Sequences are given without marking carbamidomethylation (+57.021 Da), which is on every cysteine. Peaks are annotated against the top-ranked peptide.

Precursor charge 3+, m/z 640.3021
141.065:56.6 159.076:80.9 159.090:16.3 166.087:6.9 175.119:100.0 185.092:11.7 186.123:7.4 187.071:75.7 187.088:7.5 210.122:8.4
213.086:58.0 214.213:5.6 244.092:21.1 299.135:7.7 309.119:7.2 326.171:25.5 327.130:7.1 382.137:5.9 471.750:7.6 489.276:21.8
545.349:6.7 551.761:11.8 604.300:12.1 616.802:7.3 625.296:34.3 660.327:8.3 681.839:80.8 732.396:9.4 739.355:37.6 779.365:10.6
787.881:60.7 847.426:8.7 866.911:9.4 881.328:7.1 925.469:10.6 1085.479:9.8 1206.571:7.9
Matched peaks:
y1	175.119
y4	545.349
y7^2+	471.750
y8^2+	551.761
y9^2+	625.296
y10^2+	681.839
y11^2+	739.355
y12^2+	787.881
y14^2+	866.911
b2	187.071
b3	244.092
y7-17	925.469
y8-17	1085.479
y12-17^2+	779.365
b4-18	327.130
a2	159.076
int(PD-28)	185.092
int(PD)	213.086
int(PDI)	326.171
Proposed sequence: GEGTPDIFCHMETLRR
Confidence: confident, 99%
Calculated mass: 1917.8826 Da | Precursor mass error: +1.0 ppm | Intensity explained: 76% | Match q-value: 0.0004

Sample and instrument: In terms of species, the sample is from Hyphomicrobium sp. MC8b. Recorded for this sample: strain: MC8b; material: cells; medium: mineral minimal medium; time: exponential phase; genome: PRJEB40967. Proteins were cut into peptides with trypsin. Spectra were acquired on Q Exactive HF.